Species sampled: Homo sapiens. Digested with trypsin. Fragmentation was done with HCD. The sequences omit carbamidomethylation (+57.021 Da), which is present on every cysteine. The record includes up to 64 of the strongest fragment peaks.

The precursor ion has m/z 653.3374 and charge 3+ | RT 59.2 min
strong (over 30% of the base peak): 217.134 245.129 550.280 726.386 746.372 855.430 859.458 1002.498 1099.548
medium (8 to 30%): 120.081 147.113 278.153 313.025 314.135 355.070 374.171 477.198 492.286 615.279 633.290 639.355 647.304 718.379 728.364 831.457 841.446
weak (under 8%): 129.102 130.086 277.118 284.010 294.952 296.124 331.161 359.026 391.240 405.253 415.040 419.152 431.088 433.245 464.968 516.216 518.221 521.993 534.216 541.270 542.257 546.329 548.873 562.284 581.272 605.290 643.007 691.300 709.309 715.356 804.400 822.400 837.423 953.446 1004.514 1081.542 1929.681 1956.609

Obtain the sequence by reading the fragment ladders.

The precursor has m/z 653.3374 and charge 3+, which gives a neutral mass of 1956.990 Da.

Series: y; read from: C-terminus; start: water plus a proton (19.018):
y1 147.113: +128.095 = K
y2 278.153: +131.040 = M
y3 391.240: +113.087 = L/I
y4 492.286: +101.046 = T
y5 639.355: +147.069 = F
y6 726.386: +87.031 = S
y7 855.430: +129.044 = E
y8 1002.498: +147.068 = F
y9 1099.548: +97.050 = P
From the end of the y ladder to the whole peptide (MH+): 858.45 = an unresolved gap

With a proton (1.007) as the starting point, the b ladder from the N-terminus reads:
b? 647.304: +646.297 = an unresolved gap
b? 746.372: +99.068 = V
b? 859.458: +113.086 = L/I

That gives [gap 646.297]VLPFESFTLMK; these steps do not settle the rest. L stands for leucine or isoleucine, which have the same mass.

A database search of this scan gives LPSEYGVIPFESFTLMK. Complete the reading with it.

LPSEYG weighs 646.296, for the gap of 646.297.
Peptide mass: 1956.991 Da (calculated).

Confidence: almost certain
What each peak is:
  120.081 imm. F
  129.102 y1-H2O
  130.086 y1-NH3
  147.113 y1
  217.134 int. PF-CO
  245.129 int. PF
  277.118 int. FE
  278.153 y2
  296.124 int. PSE-H2O
  314.135 int. PSE
  374.171 int. PFE
  391.240 y3
  433.245 int. YGVI
  477.198 int. PSEY
  492.286 y4
  541.270 y9-H2O²⁺
  550.280 y9²⁺
  633.290 int. PSEYGV
  639.355 y5
  647.304 b6
  718.379 a7
  726.386 y6
  728.364 b7-H2O
  746.372 b7
  822.400 y14-NH3²⁺
  831.457 a8
  837.423 y7-H2O
  841.446 b8-H2O
  855.430 y7
  859.458 b8
  1002.498 y8
  1081.542 y9-H2O
  1099.548 y9